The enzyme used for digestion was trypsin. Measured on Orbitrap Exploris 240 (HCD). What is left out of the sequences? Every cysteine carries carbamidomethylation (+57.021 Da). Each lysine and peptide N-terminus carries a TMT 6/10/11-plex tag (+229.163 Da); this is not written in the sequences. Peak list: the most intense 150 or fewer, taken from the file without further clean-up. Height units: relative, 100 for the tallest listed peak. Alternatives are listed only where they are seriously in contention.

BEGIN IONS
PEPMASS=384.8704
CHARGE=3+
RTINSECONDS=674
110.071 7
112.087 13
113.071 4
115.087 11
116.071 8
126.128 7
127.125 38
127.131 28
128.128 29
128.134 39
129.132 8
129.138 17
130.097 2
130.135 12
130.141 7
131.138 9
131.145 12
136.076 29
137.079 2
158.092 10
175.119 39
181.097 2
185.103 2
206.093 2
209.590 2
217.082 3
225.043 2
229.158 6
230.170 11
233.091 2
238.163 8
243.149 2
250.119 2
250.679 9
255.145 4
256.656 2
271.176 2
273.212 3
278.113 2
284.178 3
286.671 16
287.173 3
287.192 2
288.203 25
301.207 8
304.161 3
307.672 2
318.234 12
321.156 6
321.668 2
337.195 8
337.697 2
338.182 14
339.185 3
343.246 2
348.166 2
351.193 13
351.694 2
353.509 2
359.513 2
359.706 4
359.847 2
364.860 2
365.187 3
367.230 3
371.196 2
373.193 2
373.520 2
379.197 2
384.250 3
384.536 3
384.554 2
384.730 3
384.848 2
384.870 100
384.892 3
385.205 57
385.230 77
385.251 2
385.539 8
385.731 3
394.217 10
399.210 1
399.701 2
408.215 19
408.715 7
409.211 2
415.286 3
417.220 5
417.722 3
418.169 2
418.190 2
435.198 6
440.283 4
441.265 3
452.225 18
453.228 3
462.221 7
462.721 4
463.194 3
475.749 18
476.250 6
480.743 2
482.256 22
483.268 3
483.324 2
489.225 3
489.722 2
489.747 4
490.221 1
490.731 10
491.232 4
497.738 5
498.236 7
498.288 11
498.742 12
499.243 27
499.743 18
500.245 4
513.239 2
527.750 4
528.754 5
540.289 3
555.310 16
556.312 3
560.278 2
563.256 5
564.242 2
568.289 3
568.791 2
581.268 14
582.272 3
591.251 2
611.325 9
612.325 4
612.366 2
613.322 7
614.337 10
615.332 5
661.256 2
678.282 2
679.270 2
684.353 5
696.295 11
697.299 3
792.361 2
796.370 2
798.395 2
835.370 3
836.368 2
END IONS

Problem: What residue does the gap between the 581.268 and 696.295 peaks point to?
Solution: Taking the difference yields 115.027, in agreement with aspartate (D), residue mass 115.027.

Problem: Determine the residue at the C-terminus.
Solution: Arginine (R).

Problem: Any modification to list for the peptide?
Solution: No, none.

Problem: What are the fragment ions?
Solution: 175.119 y1; 338.182 y2; 452.225 y3; 581.268 y4; 696.295 y5; 301.207 b1; 229.158 b2^2; 286.671 b3^2; 351.193 b4^2; 408.215 b5^2; 489.747 b6^2; 158.092 y1-NH3; 321.156 y2-NH3; 435.198 y3-NH3; 563.256 y4-H2O; 564.242 y4-NH3; 678.282 y5-H2O; 679.270 y5-NH3; 835.370 y6-NH3; 418.190 y6-NH3^2; 440.283 b2-NH3; 555.310 b3-NH3; 684.353 b4-NH3; 798.395 b5-NH3; 399.210 b5-H2O^2; 399.701 b5-NH3^2; 480.743 b6-H2O^2; 273.212 a1; 379.197 precursor-NH3^3; 384.870 precursor^3; 250.119 int. NY-CO; 278.113 int. NY; 112.087 immonium R-NH3; 136.076 immonium Y; 230.170 cleaved tag; 126.128 reporter ion; 127.125 reporter ion; 127.131 reporter ion; 128.128 reporter ion; 128.134 reporter ion; 129.132 reporter ion; 129.138 reporter ion; 130.135 reporter ion; 130.141 reporter ion; 131.138 reporter ion; 131.145 reporter ion; 137.079 immonium Y+i; 287.173 b3^2+i; 339.185 y2+i; 351.694 b4^2+i; 385.205 precursor^3+i; 385.539 precursor^3+2i; 408.715 b5^2+i; 453.228 y3+i; 556.312 b3-NH3+i; 582.272 y4+i; 697.299 y5+i; 836.368 y6-NH3+i

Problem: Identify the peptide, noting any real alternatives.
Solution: ARDENYR
Estimated confidence: secure, 99%
Other candidates: none close

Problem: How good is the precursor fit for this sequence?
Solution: Computed m/z 384.8702, giving +0.6 ppm error.